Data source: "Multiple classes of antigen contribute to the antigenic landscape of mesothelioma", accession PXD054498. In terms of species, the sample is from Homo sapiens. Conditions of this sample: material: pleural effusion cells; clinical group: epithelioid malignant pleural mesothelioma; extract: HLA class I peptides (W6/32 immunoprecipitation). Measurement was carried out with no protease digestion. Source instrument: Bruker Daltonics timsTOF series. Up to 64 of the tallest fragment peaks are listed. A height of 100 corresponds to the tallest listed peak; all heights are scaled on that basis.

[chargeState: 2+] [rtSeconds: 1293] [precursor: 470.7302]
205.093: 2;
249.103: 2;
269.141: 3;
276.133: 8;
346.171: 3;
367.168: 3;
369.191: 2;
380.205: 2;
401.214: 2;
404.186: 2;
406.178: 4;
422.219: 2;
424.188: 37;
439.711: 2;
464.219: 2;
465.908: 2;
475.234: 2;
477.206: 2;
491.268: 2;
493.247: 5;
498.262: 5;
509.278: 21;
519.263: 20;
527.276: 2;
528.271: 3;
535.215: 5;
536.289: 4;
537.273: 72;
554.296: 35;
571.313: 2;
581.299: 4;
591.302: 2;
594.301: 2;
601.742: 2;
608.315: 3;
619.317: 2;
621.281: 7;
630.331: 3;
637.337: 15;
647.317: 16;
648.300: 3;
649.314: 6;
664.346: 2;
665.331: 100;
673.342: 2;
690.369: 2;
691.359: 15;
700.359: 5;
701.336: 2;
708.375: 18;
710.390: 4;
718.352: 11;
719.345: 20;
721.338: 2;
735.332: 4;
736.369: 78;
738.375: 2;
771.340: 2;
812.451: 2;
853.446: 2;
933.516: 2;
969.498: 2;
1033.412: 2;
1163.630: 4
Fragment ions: y(1) at 205.09; y(2) at 276.13; y(3) at 404.19; b(4) at 367.17; b(5) at 424.19; b(6) at 537.27; b(6)++ at 269.14; b(7) at 665.33; b(8) at 736.37; b(5)-H2O at 406.18; b(6)-H2O at 519.26; b(7)-H2O at 647.32; b(7)-NH3 at 648.30; b(8)-H2O at 718.35; b(8)-NH3 at 719.35; a(6) at 509.28; a(7) at 637.34; a(8) at 708.38
Match: HTAGGLQAW [almost certain, 99%]
Formula: C42H61N13O12 | Precursor mass error: -11.1 ppm | Explained intensity: 72% | Bonds covered: 5 of 8 | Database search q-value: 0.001 | Protein match: Uroplakin-3b (UPK3B, Q9BT76) | Residues: 287-295 | Precursor neutral mass: 939.446 Da